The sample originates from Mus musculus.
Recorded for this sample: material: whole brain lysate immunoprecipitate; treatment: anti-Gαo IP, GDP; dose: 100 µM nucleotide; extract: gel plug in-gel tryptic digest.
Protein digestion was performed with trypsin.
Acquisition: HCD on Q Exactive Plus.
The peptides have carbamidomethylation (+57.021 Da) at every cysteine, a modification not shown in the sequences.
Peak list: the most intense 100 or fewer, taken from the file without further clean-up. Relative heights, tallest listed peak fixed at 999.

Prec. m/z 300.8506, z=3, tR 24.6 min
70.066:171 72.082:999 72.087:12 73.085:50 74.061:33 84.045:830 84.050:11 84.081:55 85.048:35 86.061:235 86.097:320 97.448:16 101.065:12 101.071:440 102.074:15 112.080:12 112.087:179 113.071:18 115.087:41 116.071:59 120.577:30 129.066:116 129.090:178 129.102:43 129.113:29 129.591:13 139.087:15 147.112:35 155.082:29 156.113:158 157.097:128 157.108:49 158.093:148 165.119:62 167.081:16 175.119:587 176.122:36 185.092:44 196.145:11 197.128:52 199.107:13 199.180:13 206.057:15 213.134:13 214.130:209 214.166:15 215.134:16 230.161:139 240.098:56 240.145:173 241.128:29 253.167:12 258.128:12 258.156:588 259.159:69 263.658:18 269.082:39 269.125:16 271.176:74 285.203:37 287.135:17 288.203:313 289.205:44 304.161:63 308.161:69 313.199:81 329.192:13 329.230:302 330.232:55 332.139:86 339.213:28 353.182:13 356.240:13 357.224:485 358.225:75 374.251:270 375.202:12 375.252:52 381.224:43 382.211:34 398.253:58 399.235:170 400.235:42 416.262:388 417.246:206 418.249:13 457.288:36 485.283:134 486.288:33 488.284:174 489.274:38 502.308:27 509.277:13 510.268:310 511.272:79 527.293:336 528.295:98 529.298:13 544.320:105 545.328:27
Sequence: RTVQQLR (confident, 99%)
Precursor error: -0.1 ppm | Intensity explained: 68% | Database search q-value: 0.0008 | Neutral mass: 899.530 Da | Order taken from the database: R1-T2
Matched peaks: V immonium (72.082), V immonium 13C (73.085), T immonium (74.061), Q-17 immonium (84.045), Q-17 immonium 13C (85.048), L/I immonium (86.097), Q immonium (101.071), Q immonium 13C (102.074), R-17 immonium (112.087), b2-18^2+ (120.577), a1 (129.113), y1-18 (157.108), y1-17 (158.093), y1 (175.119), y1 13C (176.122), y5^3+ (215.134), a2 (230.161), b2-18 (240.145), b2-17 (241.128), b2 (258.156), b2 13C (259.159), y2-17 (271.176), y2 (288.203), y2 13C (289.205), a3 (329.230), a3 13C (330.232), b3-18 (339.213), b3 (357.224), b3 13C (358.225), y3-18 (398.253), y3-17 (399.235), y3-17 13C (400.235), y3 (416.262), a4 (457.288), b4 (485.283), b4 13C (486.288), y4-17 (527.293), y4-17 13C (528.295), y4-17 13C2 (529.298), y4 (544.320), y4 13C (545.328)